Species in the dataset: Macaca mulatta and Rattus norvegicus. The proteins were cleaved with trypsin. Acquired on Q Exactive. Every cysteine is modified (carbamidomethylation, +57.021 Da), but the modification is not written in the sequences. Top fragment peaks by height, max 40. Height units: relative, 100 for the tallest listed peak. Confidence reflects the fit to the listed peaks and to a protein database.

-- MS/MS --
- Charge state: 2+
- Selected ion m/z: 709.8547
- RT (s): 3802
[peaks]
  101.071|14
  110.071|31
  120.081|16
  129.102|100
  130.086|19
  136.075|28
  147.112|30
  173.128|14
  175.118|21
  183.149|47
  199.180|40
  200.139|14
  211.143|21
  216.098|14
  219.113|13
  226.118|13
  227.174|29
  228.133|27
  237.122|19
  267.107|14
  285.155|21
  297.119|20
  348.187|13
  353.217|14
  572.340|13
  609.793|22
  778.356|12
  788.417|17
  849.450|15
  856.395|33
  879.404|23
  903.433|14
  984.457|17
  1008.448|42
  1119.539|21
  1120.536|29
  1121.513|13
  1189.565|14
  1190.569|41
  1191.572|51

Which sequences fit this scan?
1. ISPIETSEDVSNK (almost certain, 99%)

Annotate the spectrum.
129.102 [y1-H2O]; 130.086 [y1-NH3]; 147.112 [y1]; 173.128 [a2]; 348.187 [y3]; 609.793 [y11^2]; 778.356 [y7]; 879.404 [y8]; 1008.448 [y9]